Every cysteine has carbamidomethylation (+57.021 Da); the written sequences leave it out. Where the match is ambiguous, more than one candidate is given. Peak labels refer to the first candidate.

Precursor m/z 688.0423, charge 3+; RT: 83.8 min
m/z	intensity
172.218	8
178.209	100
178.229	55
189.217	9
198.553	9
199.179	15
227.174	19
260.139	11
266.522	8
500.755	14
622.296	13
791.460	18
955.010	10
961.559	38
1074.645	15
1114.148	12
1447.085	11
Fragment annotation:
mz,ion
791.460,y5
961.559,y7
1074.645,y8
227.174,b2
199.179,a2
Interpretation: LLLTASGDGCLGIFNIK[GG]R
Est. probability: 0.60

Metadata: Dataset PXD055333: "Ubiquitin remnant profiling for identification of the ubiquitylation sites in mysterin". In terms of species, the sample is from Homo sapiens. Sample details: strain: HEK293T; material: cells; genotype: mysterin wild type overexpression; extract: K-ε-GG ubiquitin remnant peptide enrichment. The digesting enzyme was trypsin. Acquisition: HCD on Orbitrap Fusion Lumos.